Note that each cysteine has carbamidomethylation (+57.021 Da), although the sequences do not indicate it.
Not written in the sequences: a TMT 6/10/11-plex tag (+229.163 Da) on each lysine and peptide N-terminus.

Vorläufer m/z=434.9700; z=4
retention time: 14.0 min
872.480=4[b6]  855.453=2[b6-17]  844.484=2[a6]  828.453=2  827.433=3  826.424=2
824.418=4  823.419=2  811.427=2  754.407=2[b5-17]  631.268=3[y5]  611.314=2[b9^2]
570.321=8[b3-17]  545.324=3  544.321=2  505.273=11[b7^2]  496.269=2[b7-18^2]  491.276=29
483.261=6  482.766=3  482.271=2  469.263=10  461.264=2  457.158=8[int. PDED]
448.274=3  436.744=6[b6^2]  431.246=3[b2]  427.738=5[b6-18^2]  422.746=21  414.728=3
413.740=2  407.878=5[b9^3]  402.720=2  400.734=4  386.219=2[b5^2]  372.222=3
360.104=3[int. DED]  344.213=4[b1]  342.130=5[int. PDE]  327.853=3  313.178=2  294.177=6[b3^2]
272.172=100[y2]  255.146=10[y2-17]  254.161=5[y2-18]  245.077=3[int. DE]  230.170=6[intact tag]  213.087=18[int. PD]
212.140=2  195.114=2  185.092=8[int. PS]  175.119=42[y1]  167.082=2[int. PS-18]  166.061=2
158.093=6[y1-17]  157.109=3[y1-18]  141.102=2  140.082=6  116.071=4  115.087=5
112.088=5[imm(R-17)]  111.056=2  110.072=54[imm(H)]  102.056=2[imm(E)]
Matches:
- NSRPSTHPDEDPR, very strong, 99%
Molecular formula: C68[13C]4H114N23[15N]O26
Mass error: +3.9 ppm
Explained intensity: 71%
Cleavages seen: 10 of 12
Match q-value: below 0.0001
Protein: BRISC complex subunit Abraxas 2 (Abraxas2, Q3TCJ1)
Species: Mus musculus
Measured neutral mass: 1735.851 Da
Stretches of unproven order: P4-S5, E10-D11

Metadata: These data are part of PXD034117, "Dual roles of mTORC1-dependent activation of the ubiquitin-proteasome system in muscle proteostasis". This one is from Mus musculus. Sample details: material: skeletal muscle. Proteins were subjected to digestion with trypsin. Spectra were acquired on Q Exactive HF.